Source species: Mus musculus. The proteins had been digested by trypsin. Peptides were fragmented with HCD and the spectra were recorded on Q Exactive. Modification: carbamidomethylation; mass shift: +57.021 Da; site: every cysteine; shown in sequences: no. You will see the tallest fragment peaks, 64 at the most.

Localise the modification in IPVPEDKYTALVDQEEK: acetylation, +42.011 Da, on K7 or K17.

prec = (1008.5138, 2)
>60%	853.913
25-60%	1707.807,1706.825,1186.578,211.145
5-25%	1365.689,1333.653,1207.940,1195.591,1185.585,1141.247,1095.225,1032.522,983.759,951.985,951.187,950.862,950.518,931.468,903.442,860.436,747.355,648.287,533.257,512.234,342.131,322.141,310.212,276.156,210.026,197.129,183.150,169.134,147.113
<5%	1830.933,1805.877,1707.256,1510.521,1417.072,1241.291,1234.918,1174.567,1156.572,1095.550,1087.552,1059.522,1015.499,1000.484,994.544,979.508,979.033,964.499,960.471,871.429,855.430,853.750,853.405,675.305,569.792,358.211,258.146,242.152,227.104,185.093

It is on K7, making the peptide IPVPEDK[Acetyl]YTALVDQEEK. Checked against y4 at 533.257, y5 at 648.287 and y9 at 1032.522: K7 fits, no fit for K17.

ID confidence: fairly high
Interpreted peaks: 853.913 (y14++), 1706.825 (y14), 211.145 (b2), 310.212 (b3), 1032.522 (y9), 648.287 (y5), 183.150 (a2), 533.257 (y4), 951.985 (y16++), 1195.591 (y10), 276.156 (y2), 931.468 (y8), 903.442 (y15++), 747.355 (y6), 1365.689 (y11), 147.113 (y1), 197.129 (internal PV), 860.436 (y7), 342.131 (internal PED), 512.234 (internal PEDK[Acetyl]), 169.134 (internal PV-CO), 258.146 (y2-H2O), 1805.877 (y15), 1156.572 (b10), 227.104 (internal PE), 1015.499 (y9-NH3), 569.792 (b10-H2O++)